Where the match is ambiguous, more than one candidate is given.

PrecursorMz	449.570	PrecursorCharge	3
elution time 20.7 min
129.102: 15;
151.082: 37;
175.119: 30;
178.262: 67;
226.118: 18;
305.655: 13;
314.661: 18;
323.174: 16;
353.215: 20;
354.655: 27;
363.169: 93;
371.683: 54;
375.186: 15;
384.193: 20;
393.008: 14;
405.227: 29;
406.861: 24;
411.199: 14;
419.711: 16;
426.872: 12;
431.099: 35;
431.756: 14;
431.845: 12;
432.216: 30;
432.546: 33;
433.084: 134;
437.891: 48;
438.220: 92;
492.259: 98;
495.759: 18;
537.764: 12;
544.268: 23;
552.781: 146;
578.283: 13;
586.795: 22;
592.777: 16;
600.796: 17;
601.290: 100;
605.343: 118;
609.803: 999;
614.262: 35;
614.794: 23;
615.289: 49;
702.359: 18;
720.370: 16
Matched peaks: y1+ at 175.119 | y3+ at 405.227 | y4+ at 492.259 | y5+ at 605.343 | y6+ at 720.370 | y8++ at 495.759 | y9++ at 552.781 | y10++ at 609.803 | b6++ at 371.683 | b10++ at 586.795 | y6-H2O+ at 702.359 | y9-NH3++ at 544.268 | y10-H2O++ at 600.796 | y10-NH3++ at 601.290 | b2-NH3+ at 226.118 | b5-NH3++ at 305.655 | b6-NH3++ at 363.169 | b7-NH3++ at 419.711 | b10-NH3++ at 578.283
First choice: KNNNRDLSMVR (99%)
Calculated monoisotopic mass: 1345.6885 Da
Intensity explained: 69%
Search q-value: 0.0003
Protein's organism: Homo sapiens

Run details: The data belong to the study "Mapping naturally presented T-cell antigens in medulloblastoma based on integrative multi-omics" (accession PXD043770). Organism of origin: Homo sapiens. Conditions of this sample: material: brain tumor tissue; clinical group: medulloblastoma; extract: HLA class I immunoprecipitation (W6/32). Undigested sample; no protease applied. Which instrument and fragmentation? Orbitrap Fusion Lumos and CID.